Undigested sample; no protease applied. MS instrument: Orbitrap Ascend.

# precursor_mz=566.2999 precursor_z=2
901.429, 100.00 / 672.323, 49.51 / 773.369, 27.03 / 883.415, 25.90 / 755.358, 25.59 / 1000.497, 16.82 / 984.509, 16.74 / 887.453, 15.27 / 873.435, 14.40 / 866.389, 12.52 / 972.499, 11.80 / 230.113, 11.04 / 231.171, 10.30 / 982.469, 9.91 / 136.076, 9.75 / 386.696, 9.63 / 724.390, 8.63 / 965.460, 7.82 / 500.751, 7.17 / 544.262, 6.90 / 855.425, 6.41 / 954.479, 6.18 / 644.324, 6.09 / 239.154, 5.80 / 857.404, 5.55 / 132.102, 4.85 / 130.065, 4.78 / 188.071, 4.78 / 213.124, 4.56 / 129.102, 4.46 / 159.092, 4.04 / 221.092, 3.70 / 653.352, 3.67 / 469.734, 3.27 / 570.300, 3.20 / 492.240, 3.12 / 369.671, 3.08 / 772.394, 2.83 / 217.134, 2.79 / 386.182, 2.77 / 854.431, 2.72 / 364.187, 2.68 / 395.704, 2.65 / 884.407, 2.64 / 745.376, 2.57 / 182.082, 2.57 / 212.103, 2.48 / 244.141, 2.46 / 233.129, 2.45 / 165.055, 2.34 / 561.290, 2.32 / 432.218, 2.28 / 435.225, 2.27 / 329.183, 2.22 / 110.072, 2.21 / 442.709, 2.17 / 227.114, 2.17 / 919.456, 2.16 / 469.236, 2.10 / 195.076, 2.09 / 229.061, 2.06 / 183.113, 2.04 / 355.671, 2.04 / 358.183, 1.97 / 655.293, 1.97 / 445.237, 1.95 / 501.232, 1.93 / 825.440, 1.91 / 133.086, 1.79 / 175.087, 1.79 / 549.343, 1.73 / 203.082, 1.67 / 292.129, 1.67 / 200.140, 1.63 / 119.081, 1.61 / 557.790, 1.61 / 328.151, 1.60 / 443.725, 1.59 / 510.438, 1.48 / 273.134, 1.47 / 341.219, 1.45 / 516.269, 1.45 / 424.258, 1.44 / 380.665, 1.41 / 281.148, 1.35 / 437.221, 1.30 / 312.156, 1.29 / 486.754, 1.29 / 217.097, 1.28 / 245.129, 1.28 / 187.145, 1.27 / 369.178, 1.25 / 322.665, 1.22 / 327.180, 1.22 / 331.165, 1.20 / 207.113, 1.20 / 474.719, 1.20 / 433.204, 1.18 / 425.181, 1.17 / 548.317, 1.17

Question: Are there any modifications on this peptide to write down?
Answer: No, none.

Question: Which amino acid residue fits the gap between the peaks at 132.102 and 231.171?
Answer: Gap of 99.069 observed, consistent with residue mass 99.068 for valine (V).

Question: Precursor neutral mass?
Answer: 1130.585 Da, obtained as 2 × (m/z − 1.00728).

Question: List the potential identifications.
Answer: SRNWQTQVL
P(correct): 99%

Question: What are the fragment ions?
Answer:
  132.102 y1
  159.092 W immonium
  212.103 int(QT-H2O)
  227.114 b2-NH3
  230.113 int(QT)
  231.171 y2
  244.141 b2
  328.151 b5-NH3++
  329.183 int(TQV)
  341.219 y3-H2O
  358.183 b3
  442.709 b7-NH3++
  492.240 b8-NH3++
  500.751 b8++
  516.269 a4
  544.262 b4
  557.790 parent-NH3++
  644.324 a5
  655.293 b5-NH3
  672.323 b5
  745.376 a6
  755.358 b6-H2O
  773.369 b6
  873.435 a7
  883.415 b7-H2O
  884.407 b7-NH3
  901.429 b7
  972.499 a8
  1000.497 b8

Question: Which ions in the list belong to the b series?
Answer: b2, b3, b4, b5, b6, b7 and b8.

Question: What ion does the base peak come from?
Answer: Identity of m/z 901.429: b7 - the first 7 residues (SRNWQTQ), charge 1+.

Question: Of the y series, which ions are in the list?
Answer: y1 and y2.

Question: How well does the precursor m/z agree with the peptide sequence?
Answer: Computed m/z 566.2989, giving +1.8 ppm error.